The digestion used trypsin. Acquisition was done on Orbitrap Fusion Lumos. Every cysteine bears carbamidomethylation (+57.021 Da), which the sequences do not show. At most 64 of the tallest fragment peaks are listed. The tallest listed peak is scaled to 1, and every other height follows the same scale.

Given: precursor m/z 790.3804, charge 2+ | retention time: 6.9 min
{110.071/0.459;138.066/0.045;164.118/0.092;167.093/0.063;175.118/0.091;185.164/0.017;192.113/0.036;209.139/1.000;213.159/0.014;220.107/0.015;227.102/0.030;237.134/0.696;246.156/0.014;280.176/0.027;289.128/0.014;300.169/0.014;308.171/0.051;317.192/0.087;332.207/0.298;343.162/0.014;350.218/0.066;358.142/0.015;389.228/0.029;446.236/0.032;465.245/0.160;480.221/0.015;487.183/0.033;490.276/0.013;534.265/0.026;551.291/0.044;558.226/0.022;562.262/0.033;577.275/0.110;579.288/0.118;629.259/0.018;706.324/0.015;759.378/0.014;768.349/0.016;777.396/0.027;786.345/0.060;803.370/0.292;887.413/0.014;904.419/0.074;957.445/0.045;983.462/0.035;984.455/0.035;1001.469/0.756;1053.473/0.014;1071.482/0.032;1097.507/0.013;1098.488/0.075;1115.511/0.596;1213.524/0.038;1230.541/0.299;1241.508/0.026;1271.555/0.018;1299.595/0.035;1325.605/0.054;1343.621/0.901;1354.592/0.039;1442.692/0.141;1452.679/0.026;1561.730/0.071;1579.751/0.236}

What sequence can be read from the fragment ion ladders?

The neutral mass of the precursor (m/z 790.3804, 2+) is 1578.746 Da.

y ions in order from the C-terminus, measured from water plus a proton (19.018):
y1 175.118: +156.100 = R
y2 246.156: +71.038 = A
y3 317.192: +71.036 = A
y4 446.236: +129.044 = E
y5 577.275: +131.039 = M
y6 706.324: +129.049 = E
y7 803.370: +97.046 = P
y8 904.419: +101.049 = T
y9 1001.469: +97.050 = P
y10 1115.511: +114.042 = N
y11 1230.541: +115.030 = D
y12 1343.621: +113.080 = L/I
y13 1442.692: +99.071 = V
Last y ion to whole peptide (MH+): 137.06 = H

Start at 1.007 (a proton) and follow the b series from the N-terminus:
b2 237.134: +236.127 = a gap that may be H + V (this step gives no order)
b3 350.218: +113.084 = L/I
b4 465.245: +115.027 = D
b5 579.288: +114.043 = N

So the match is HVLDNPTPEMEAAR, and its mass works out to 1578.746 Da. Caveat: nothing in these steps tells L from I.

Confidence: 0.99
Identified fragments: 175.118 is y1 +R | 246.156 is y2 +A | 317.192 is y3 +A | 446.236 is y4 +E | 577.275 is y5 +M | 706.324 is y6 +E | 803.370 is y7 +P | 904.419 is y8 +T | 1001.469 is y9 +P | 1115.511 is y10 +N | 1230.541 is y11 +D | 1343.621 is y12 +L | 1442.692 is y13 +V | 237.134 is b2 +HV | 350.218 is b3 +L | 465.245 is b4 +D | 579.288 is b5 +N | 300.169 is y3-NH3 | 786.345 is y7-NH3 | 983.462 is y9-H2O | 1097.507 is y10-H2O | 1098.488 is y10-NH3 | 1213.524 is y11-NH3 | 1325.605 is y12-H2O | 332.207 is b3-H2O | 562.262 is b5-NH3 | 759.378 is b7-H2O | 209.139 is a2 | 551.291 is a5 | 1579.751 is precursor | 185.164 is VL-CO internal | 213.159 is VL internal | 227.102 is PE internal | 343.162 is LDN internal | 358.142 is PEM internal | 487.183 is PEME internal | 558.226 is PEMEA internal | 629.259 is PEMEAA internal | 110.071 is immonium H